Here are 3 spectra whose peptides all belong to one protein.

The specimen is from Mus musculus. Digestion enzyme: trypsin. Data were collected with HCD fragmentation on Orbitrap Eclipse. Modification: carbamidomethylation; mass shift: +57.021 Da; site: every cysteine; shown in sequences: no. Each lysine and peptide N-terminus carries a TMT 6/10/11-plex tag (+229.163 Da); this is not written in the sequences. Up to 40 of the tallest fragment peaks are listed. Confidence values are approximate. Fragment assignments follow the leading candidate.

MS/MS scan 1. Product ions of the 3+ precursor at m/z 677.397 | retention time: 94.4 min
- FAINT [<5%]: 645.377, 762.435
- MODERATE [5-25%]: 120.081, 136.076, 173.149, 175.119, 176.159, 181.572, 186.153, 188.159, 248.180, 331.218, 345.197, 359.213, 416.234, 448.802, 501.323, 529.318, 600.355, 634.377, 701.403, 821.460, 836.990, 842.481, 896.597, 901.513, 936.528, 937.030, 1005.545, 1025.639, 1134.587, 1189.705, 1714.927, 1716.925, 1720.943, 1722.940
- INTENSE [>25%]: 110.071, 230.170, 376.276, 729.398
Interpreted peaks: 136.076 is imm Y, 230.170 is intact tag, 331.218 is a_1, 359.213 is b_1, 376.276 is y_1, 416.234 is b_2, 448.802 is y_3(2+), 501.323 is a_3, 529.318 is b_3, 600.355 is b_4, 701.403 is a_5, 729.398 is b_5, 842.481 is b_6, 896.597 is y_3, 1005.545 is b_7, 1025.639 is y_4, 1134.587 is b_8
ID: EGLAELYEYKK 0.99

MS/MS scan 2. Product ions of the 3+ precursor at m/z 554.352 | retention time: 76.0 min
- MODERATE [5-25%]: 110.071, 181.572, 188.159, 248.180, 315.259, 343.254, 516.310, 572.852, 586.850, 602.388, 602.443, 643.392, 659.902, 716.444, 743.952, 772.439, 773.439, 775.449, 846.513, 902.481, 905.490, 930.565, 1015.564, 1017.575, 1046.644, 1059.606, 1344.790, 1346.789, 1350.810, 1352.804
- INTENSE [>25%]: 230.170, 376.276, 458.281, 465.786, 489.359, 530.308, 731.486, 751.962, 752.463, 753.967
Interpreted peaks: 230.170 is intact tag, 315.259 is a_1, 343.254 is b_1, 376.276 is y_1, 458.281 is b_2, 465.786 is b_4(2+), 489.359 is y_2, 530.308 is b_5(2+), 586.850 is b_6(2+), 602.388 is y_6(2+), 602.443 is y_3, 643.392 is b_7(2+), 659.902 is y_7(2+), 731.486 is y_4, 846.513 is y_5, 930.565 is b_4, 1059.606 is b_5
ID: LDKDEIIK 0.99

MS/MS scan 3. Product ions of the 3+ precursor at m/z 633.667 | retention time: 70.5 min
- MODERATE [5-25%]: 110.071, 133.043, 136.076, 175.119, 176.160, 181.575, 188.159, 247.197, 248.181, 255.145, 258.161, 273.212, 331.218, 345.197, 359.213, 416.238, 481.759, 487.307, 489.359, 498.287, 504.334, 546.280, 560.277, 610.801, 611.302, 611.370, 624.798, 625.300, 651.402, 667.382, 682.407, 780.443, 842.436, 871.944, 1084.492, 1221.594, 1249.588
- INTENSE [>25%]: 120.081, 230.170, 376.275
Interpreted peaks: 120.081 is imm F, 133.043 is imm C(cam), 230.170 is intact tag, 258.161 is b_2(2+), 331.218 is a_1, 359.213 is b_1, 376.275 is y_1, 487.307 is y_2-NH3, 498.287 is b_2-NH3, 504.334 is y_2, 560.277 is b_7(2+), 611.370 is b_3-NH3, 624.798 is b_8(2+), 625.300 is b_8(2+) isotope, 651.402 is y_3, 682.407 is b_4-NH3, 780.443 is y_4, 842.436 is b_5-NH3
ID: ERLACMEEFQK 0.99

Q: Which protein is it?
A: Cytoskeleton-associated protein 5 (Ckap5, A2AGT5).